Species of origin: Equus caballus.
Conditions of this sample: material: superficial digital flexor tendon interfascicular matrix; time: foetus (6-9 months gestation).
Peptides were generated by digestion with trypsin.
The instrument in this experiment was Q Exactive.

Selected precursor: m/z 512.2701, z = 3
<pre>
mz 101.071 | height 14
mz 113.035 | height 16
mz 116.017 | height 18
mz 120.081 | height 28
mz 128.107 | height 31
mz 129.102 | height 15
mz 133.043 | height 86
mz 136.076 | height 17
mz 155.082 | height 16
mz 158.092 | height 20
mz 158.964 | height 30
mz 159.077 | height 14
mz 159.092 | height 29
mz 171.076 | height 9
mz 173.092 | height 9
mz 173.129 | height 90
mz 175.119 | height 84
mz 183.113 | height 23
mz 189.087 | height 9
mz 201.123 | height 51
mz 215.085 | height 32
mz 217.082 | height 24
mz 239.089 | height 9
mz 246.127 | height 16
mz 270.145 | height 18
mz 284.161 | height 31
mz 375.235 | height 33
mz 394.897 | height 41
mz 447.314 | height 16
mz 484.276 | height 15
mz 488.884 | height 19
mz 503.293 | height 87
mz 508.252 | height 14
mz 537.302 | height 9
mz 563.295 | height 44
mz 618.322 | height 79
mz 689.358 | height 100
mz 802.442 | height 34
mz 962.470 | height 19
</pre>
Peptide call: VTSLTAC[Carbamidomethyl]LADQSLR [almost certain]
Intensity explained: 65% | Cleavages seen: 8 of 13 | Source protein: Thy-1 membrane glycoprotein (THY1, A0A9L0TJ45) | Protein's organism: Equus caballus | Measured neutral mass: 1533.788 Da
Marked peaks:
<pre>
mz 101.071 | height 14 | assignment imm. Q
mz 113.035 | height 16 | assignment n/a
mz 116.017 | height 18 | assignment n/a
mz 120.081 | height 28 | assignment n/a
mz 128.107 | height 31 | assignment n/a
mz 129.102 | height 15 | assignment n/a
mz 133.043 | height 86 | assignment imm. C(cam)
mz 136.076 | height 17 | assignment n/a
mz 155.082 | height 16 | assignment internal TA-H2O
mz 158.092 | height 20 | assignment y1-NH3
mz 158.964 | height 30 | assignment n/a
mz 159.077 | height 14 | assignment n/a
mz 159.092 | height 29 | assignment n/a
mz 171.076 | height 9 | assignment internal TS-H2O
mz 173.092 | height 9 | assignment internal TA
mz 173.129 | height 90 | assignment a2
mz 175.119 | height 84 | assignment y1
mz 183.113 | height 23 | assignment b2-H2O
mz 189.087 | height 9 | assignment internal TS
mz 201.123 | height 51 | assignment b2
mz 215.085 | height 32 | assignment n/a
mz 217.082 | height 24 | assignment n/a
mz 239.089 | height 9 | assignment n/a
mz 246.127 | height 16 | assignment n/a
mz 270.145 | height 18 | assignment b3-H2O
mz 284.161 | height 31 | assignment n/a
mz 375.235 | height 33 | assignment y3
mz 394.897 | height 41 | assignment n/a
mz 447.314 | height 16 | assignment n/a
mz 484.276 | height 15 | assignment b5-H2O
mz 488.884 | height 19 | assignment n/a
mz 503.293 | height 87 | assignment y4
mz 508.252 | height 14 | assignment y9-H2O²⁺
mz 537.302 | height 9 | assignment n/a
mz 563.295 | height 44 | assignment n/a
mz 618.322 | height 79 | assignment y5
mz 689.358 | height 100 | assignment y6
mz 802.442 | height 34 | assignment y7
mz 962.470 | height 19 | assignment y8
</pre>